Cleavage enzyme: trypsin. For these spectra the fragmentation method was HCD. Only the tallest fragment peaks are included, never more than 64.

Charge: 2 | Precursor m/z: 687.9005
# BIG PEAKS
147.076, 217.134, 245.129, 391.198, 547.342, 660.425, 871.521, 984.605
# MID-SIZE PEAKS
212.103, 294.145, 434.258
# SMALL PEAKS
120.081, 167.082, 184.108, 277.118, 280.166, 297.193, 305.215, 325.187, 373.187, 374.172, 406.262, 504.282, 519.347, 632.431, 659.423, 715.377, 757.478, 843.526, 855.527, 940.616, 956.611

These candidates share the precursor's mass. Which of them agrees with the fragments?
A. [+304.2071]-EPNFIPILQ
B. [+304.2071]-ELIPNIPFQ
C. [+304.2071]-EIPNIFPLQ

Answer B: [+304.2071]-ELIPNIPFQ. Matched fragment ions of the b and y series: 2 for A, 11 for B and 5 for C.

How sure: confident
Peak labels: {"120.081": "imm. F", "147.076": "y1+", "184.108": "int. PN-CO", "212.103": "int. PN", "217.134": "int. PF-CO", "245.129": "int. PF", "277.118": "y2-NH3+", "294.145": "y2+", "305.215": "cleaved tag", "325.187": "int. IPN", "373.187": "y3-H2O+", "374.172": "y3-NH3+", "391.198": "y3+", "406.262": "a1+", "434.258": "b1+", "504.282": "y4+", "519.347": "a2+", "547.342": "b2+", "632.431": "a3+", "660.425": "b3+", "715.377": "y6+", "757.478": "b4+", "843.526": "a5+", "871.521": "b5+", "956.611": "a6+", "984.605": "b6+"}